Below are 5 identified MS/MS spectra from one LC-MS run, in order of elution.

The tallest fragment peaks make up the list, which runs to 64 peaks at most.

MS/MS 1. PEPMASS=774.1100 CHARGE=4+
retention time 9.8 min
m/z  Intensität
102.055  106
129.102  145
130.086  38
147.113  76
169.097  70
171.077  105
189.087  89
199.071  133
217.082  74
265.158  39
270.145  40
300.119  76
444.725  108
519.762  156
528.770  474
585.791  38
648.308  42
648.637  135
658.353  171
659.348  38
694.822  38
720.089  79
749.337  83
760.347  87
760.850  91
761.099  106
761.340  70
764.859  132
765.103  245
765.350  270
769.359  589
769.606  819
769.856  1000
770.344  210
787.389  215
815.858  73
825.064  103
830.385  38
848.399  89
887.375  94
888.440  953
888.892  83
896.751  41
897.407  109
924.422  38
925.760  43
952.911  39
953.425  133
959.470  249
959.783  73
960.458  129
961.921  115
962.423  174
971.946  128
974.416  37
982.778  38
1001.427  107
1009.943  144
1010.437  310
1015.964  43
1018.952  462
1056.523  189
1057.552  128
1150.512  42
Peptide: ESTSSEKVSQSPSKDSEENPATEERPEK selected as M+1
Match confidence: high
Peaks accounted for: 102.06 = a1; 129.10 = y1-18; 130.09 = y1-17; 147.11 = y1; 169.10 = int. PA; 189.09 = a2; 199.07 = b2-18; 217.08 = b2; 265.16 = y4(2+); 270.15 = int. PAT; 300.12 = b3-18; 444.73 = y7(2+); 519.76 = y9-18(2+); 528.77 = y9(2+); 585.79 = y10(2+); 648.31 = y17(3+); 648.64 = y17(3+) 13C; 658.35 = y5; 749.34 = b7; 769.36 = b22(3+); 769.61 = precursor-17(4+); 769.86 = precursor-17(4+) 13C; 787.39 = y6; 815.86 = y14(2+); 830.39 = b8-18; 848.40 = b8; 888.44 = y7; 888.89 = b17-17(2+); 896.75 = y24(3+); 897.41 = b17(2+); 925.76 = y25(3+); 952.91 = b18-18(2+); 953.43 = b18-17(2+); 959.47 = y8; 961.92 = b18(2+); 962.42 = b18(2+) 13C; 971.95 = y17(2+); 982.78 = b27(3+); 1009.94 = b19-18(2+); 1010.44 = b19-17(2+); 1018.95 = b19(2+); 1056.52 = y9; 1150.51 = b11

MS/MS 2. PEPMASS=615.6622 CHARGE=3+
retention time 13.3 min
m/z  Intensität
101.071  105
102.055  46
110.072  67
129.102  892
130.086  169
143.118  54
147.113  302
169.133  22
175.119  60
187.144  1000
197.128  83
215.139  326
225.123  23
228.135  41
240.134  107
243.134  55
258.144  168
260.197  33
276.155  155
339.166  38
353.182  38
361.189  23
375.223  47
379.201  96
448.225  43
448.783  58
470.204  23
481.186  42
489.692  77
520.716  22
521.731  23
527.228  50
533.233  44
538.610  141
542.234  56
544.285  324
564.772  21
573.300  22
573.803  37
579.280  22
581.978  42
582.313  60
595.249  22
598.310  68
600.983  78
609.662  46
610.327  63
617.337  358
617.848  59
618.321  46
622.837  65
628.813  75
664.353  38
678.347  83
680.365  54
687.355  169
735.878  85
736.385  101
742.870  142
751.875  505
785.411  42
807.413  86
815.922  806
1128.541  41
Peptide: TLKEEVQRETQQVEK
Match confidence: very high
Peaks accounted for: 101.07 = imm(Q); 102.06 = imm(E); 129.10 = y1-18; 130.09 = y1-17; 147.11 = y1; 187.14 = a2; 197.13 = b2-18; 215.14 = b2; 228.14 = int. VQ; 258.14 = y2-18; 276.16 = y2; 375.22 = y3; 544.29 = y13(3+); 573.30 = y9(2+); 581.98 = y14(3+); 582.31 = y14(3+) 13C; 609.66 = precursor-18(3+); 622.84 = y10(2+); 678.35 = y11-18(2+); 687.36 = y11(2+); 735.88 = b12(2+); 736.39 = b12(2+) 13C; 742.87 = y12-18(2+); 751.88 = y12(2+); 785.41 = b13(2+); 807.41 = y13-17(2+); 815.92 = y13(2+)

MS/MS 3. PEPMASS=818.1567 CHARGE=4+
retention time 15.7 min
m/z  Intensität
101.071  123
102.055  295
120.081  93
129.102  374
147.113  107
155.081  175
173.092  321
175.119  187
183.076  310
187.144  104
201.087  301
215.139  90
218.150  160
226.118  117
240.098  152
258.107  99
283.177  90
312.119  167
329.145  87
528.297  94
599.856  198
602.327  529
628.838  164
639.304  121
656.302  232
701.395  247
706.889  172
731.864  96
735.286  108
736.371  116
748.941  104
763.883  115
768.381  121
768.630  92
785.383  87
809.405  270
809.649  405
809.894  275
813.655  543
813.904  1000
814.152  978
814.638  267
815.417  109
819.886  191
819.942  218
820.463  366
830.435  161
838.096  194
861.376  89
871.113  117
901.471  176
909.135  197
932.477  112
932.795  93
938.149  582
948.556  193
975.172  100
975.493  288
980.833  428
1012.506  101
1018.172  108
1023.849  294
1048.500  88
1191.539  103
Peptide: EAEQSNVALQREEDRVEQKEAEVGELQR
Match confidence: high
Peaks accounted for: 101.07 = imm(Q); 102.06 = a1; 173.09 = a2; 175.12 = y1; 183.08 = b2-18; 201.09 = b2; 240.10 = int. EQ-18; 258.11 = int. EQ; 312.12 = b3-18; 329.15 = int. AEQ; 602.33 = y5; 701.40 = y6; 813.66 = precursor-18(4+); 813.90 = precursor-17(4+); 814.15 = precursor-17(4+) 13C; 830.44 = y7; 838.10 = y21(3+); 871.11 = y22(3+); 901.47 = y8; 909.14 = y23(3+); 938.15 = y24(3+); 980.83 = y25(3+); 1012.51 = y9-18; 1023.85 = y26(3+)

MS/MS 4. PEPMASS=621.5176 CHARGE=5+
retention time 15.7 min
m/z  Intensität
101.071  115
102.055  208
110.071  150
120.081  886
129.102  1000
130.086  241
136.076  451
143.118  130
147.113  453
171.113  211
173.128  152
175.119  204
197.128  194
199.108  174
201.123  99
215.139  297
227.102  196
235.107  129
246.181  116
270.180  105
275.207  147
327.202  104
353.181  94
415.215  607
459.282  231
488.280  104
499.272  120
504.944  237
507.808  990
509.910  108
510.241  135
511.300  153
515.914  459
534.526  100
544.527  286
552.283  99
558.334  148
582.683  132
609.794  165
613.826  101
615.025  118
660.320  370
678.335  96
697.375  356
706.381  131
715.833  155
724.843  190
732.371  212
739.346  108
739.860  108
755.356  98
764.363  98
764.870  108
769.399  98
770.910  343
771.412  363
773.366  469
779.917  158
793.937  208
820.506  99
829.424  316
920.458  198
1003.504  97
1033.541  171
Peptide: EIQEHKIKIYEFPETDDEEENKLVK
Match confidence: high
Peaks accounted for: 101.07 = imm(Q); 102.06 = a1; 110.07 = imm(H); 120.08 = imm(F); 129.10 = y1-18; 130.09 = y1-17; 136.08 = imm(Y); 147.11 = y1; 199.11 = int. PE-28; 215.14 = a2; 227.10 = int. PE; 246.18 = y2; 353.18 = b3-18; 515.91 = y13(3+); 552.28 = y9(2+); 609.79 = y10(2+); 660.32 = y11(2+); 697.38 = b11-18(2+); 706.38 = b11(2+); 715.83 = y12-18(2+); 724.84 = y12(2+); 764.36 = y13-18(2+); 764.87 = y13-18(2+) 13C; 770.91 = b12-18(2+); 771.41 = b12-18(2+) 13C; 773.37 = y13(2+); 779.92 = b12(2+)

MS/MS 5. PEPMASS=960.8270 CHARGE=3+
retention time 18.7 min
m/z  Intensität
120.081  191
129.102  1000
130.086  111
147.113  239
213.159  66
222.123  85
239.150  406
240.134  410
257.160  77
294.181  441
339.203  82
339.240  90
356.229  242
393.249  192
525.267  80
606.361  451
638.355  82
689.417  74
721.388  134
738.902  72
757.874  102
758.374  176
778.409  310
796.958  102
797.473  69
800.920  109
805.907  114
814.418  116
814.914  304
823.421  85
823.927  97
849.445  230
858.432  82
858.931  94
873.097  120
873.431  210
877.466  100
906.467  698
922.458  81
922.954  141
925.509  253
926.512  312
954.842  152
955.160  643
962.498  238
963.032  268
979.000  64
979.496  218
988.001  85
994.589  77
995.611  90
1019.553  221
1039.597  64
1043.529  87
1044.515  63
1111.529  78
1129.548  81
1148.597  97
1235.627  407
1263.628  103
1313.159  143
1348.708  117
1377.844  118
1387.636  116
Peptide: QKVGELKDDDFEKISELGAGN[+0.9840]GGVVFK
Match confidence: very high
Peaks accounted for: 120.08 = b2-18(2+); 129.10 = y1-18; 130.09 = y1-17; 147.11 = y1; 239.15 = b2-18; 240.13 = b2-17; 257.16 = b2; 294.18 = y2; 339.20 = b3-17; 356.23 = b3; 393.25 = y3; 525.27 = b5-17; 606.36 = y6; 638.36 = b6-17; 721.39 = y7; 738.90 = y15(2+); 757.87 = b13-18(2+); 758.37 = b13-17(2+); 778.41 = y8; 814.42 = b14-18(2+); 814.91 = b14-17(2+); 823.42 = b14(2+); 823.93 = b14(2+) 13C; 849.45 = y9; 858.43 = b15-17(2+); 858.93 = b15-17(2+) 13C; 906.47 = y10; 922.46 = b16-18(2+); 922.95 = b16-17(2+); 979.00 = b17-18(2+); 979.50 = b17-17(2+); 988.00 = b17(2+); 1019.55 = y11; 1111.53 = b10-17; 1129.55 = b21-17(2+); 1148.60 = y12; 1235.63 = y13; 1348.71 = y14; 1387.64 = b12-17

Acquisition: The sample was prepared from Homo sapiens. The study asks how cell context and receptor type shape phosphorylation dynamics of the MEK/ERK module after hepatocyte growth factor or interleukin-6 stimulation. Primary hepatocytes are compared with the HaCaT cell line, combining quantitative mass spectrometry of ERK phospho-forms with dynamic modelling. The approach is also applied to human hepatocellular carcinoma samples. Proteolysis was carried out with trypsin. Note that fragmentation was by HCD.